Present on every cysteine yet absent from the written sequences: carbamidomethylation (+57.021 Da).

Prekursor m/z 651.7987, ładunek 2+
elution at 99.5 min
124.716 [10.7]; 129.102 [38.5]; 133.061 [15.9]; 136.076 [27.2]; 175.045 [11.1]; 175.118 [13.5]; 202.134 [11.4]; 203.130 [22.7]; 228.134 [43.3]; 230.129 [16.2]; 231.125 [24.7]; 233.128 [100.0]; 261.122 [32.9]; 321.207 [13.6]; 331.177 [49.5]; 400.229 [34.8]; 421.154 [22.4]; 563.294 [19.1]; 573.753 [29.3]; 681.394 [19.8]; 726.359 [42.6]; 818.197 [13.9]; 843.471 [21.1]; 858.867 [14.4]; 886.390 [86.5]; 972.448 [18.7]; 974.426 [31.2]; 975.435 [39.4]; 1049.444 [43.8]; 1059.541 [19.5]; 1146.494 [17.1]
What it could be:
#1 GVPYCYYPQR - very strong
PTMs: only the fixed ones
Formula: C60H83N15O16S
Calculated mass: 1301.5863 Da
Bonds covered: 7 of 9
Order taken from the database: G1-V2, P8-Q9
Matched peaks: y6 at 886.390 | y7 at 1049.444 | y5 at 726.359 | a2 at 129.102 | y3 at 400.229 | y8²⁺ at 573.753 | immonium Y at 136.076 | internal PYC at 421.154 | y4 at 563.294 | y8 at 1146.494 | y1 at 175.118

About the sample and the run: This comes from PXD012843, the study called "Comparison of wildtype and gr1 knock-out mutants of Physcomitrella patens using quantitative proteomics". The sample was prepared from Physcomitrium patens. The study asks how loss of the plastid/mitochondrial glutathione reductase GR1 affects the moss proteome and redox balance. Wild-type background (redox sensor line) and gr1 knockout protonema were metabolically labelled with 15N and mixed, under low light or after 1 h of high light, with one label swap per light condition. Conditions of this sample: material: protonema; treatment: high light; time: 1 h; mixed genotypes: wild type background (plastid roGFP2 sensor line) and gr1 knockout. The protease used was trypsin. Which instrument and fragmentation? Q Exactive and HCD.